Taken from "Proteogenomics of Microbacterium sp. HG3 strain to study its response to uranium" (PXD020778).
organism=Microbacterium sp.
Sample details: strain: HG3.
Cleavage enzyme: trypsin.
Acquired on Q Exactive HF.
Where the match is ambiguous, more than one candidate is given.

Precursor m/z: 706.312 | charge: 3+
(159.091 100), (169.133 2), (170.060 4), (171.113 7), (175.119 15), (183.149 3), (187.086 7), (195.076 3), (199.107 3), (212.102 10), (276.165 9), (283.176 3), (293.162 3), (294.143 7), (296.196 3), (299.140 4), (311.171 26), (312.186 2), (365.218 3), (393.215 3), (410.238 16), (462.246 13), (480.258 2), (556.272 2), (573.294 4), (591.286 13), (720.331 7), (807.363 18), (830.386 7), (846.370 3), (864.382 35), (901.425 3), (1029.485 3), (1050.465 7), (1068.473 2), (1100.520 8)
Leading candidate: NPVVYYESDWGSEEWTR
How sure: firm
Calculated mass: 2115.9174 Da; Cleavages seen: 11 of 16; Neutral mass: 2115.914 Da
Assignments:
(159.091 100) (imm W), (169.133 2) (unassigned), (170.060 4) (unassigned), (171.113 7) (unassigned), (175.119 15) (y_1), (183.149 3) (unassigned), (187.086 7) (unassigned), (195.076 3) (b_2-NH3), (199.107 3) (unassigned), (212.102 10) (b_2), (276.165 9) (y_2), (283.176 3) (a_3), (293.162 3) (b_3-H2O), (294.143 7) (b_3-NH3), (296.196 3) (int PVV), (299.140 4) (unassigned), (311.171 26) (b_3), (312.186 2) (unassigned), (365.218 3) (unassigned), (393.215 3) (b_4-NH3), (410.238 16) (b_4), (462.246 13) (y_3), (480.258 2) (unassigned), (556.272 2) (b_5-NH3), (573.294 4) (unassigned), (591.286 13) (y_4), (720.331 7) (y_5), (807.363 18) (y_6), (830.386 7) (unassigned), (846.370 3) (y_7-H2O), (864.382 35) (y_7), (901.425 3) (unassigned), (1029.485 3) (unassigned), (1050.465 7) (y_8), (1068.473 2) (unassigned), (1100.520 8) (unassigned)